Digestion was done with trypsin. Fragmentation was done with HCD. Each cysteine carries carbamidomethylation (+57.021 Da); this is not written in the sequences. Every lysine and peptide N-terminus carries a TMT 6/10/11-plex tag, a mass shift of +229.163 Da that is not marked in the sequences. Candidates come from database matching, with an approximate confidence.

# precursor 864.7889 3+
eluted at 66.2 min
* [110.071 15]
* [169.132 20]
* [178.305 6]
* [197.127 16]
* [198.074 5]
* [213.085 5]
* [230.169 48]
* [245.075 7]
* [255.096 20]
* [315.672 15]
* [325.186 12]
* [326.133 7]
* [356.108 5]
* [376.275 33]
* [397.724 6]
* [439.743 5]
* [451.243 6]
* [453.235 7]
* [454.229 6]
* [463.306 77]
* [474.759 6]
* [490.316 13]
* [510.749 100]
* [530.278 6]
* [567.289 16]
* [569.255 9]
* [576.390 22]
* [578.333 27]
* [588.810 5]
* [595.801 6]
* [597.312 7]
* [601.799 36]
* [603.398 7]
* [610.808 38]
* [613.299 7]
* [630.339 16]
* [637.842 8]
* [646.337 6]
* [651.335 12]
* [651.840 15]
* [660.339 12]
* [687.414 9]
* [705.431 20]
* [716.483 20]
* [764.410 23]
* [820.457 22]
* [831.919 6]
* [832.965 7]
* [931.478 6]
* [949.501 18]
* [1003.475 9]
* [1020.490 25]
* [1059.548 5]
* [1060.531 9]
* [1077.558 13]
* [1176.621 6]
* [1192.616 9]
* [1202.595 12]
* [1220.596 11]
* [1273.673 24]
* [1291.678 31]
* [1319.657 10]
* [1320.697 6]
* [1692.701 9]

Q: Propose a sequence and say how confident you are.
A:
* REDFQDISVPVQEDELSK, almost certain, 99%

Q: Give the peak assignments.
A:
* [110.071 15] ?
* [169.132 20] int VP-CO
* [178.305 6] ?
* [197.127 16] int VP
* [198.074 5] ?
* [213.085 5] ?
* [230.169 48] whole tag
* [245.075 7] int ED
* [255.096 20] ?
* [315.672 15] b3++
* [325.186 12] int PVQ
* [326.133 7] ?
* [356.108 5] ?
* [376.275 33] y1
* [397.724 6] ?
* [439.743 5] ?
* [451.243 6] ?
* [453.235 7] b5++
* [454.229 6] int PVQE
* [463.306 77] y2
* [474.759 6] ?
* [490.316 13] ?
* [510.749 100] b6++
* [530.278 6] y7-H2O++
* [567.289 16] b7++
* [569.255 9] int PVQED
* [576.390 22] y3
* [578.333 27] ?
* [588.810 5] y8++
* [595.801 6] ?
* [597.312 7] ?
* [601.799 36] b8-H2O++
* [603.398 7] ?
* [610.808 38] b8++
* [613.299 7] ?
* [630.339 16] b3
* [637.842 8] ?
* [646.337 6] ?
* [651.335 12] b9-H2O++
* [651.840 15] b9-H2O++ isotope
* [660.339 12] b9++
* [687.414 9] y4-H2O
* [705.431 20] y4
* [716.483 20] ?
* [764.410 23] ?
* [820.457 22] y5
* [831.919 6] ?
* [832.965 7] ?
* [931.478 6] ?
* [949.501 18] y6
* [1003.475 9] ?
* [1020.490 25] b6
* [1059.548 5] y7-H2O
* [1060.531 9] y7-NH3
* [1077.558 13] y7
* [1176.621 6] y8
* [1192.616 9] a8
* [1202.595 12] b8-H2O
* [1220.596 11] b8
* [1273.673 24] y9
* [1291.678 31] ?
* [1319.657 10] ?
* [1320.697 6] ?
* [1692.701 9] ?

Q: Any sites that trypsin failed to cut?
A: Missed after R1; count 1.